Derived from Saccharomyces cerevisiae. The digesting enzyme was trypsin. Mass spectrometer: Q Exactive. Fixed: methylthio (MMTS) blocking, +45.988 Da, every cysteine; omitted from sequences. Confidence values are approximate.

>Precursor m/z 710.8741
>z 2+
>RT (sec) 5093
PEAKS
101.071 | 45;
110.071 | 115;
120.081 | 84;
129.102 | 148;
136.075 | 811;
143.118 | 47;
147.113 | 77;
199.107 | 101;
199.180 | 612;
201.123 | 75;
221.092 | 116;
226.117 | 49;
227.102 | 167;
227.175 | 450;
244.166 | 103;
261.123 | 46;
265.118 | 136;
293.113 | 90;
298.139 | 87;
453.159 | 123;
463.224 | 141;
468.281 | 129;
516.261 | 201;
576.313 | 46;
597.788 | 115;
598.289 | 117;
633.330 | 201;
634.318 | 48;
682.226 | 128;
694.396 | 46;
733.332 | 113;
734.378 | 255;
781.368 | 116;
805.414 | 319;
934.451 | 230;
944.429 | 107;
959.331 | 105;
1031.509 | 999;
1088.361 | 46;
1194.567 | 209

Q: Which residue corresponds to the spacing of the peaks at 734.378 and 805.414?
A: The gap is 71.036, which matches alanine (A), residue mass 71.037.

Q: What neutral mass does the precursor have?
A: The value is 1419.734 Da, the product of (m/z − 1.00728) and 2.

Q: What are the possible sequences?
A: LIYPEATGISSNR
Probability: 99%

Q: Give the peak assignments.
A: imm Y 136.075, PE-28 internal 199.107, a2 199.180, IS internal 201.123, PE internal 227.102, b2 227.175, YP internal 261.123, PEA internal 298.139, y4 463.224, y10^2 516.261, y5 576.313, y11^2 597.788, y11^2 isotope 598.289, y6 633.330, y7 734.378, y8 805.414, y9 934.451, y10 1031.509, y11 1194.567

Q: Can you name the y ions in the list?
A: y4, y5, y6, y7, y8, y9, y10 and y11.